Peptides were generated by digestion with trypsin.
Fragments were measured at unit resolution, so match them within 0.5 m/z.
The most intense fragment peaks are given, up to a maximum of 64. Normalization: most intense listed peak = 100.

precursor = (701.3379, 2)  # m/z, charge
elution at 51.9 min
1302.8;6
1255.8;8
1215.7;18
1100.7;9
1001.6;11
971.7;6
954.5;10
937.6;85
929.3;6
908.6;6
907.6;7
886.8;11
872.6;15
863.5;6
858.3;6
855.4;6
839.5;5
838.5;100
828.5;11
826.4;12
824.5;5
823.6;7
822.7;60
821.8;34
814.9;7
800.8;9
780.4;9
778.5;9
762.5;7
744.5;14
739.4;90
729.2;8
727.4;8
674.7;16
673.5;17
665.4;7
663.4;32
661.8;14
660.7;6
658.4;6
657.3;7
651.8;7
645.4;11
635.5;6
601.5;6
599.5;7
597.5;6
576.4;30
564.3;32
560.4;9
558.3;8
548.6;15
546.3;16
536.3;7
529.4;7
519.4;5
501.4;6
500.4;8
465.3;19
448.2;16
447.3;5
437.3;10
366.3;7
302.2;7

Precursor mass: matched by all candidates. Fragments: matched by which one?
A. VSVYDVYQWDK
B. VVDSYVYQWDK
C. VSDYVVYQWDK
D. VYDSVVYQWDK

VSDYVVYQWDK, labeled C. b and y ions that find a matching peak: 13 for A, 13 for B, 16 for C and 13 for D.

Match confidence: 99%
Peak assignments: 448.2: y3, 576.4: y4, 739.4: y5, 838.5: y6, 937.6: y7, 1100.7: y8, 1215.7: y9, 1302.8: y10, 651.8: y10++, 302.2: b3, 465.3: b4, 564.3: b5, 663.4: b6, 826.4: b7, 954.5: b8, 558.3: y4-H2O, 447.3: b4-H2O, 546.3: b5-H2O, 645.4: b6-H2O, 437.3: a4, 536.3: a5, 635.5: a6, 839.5: y6 isotope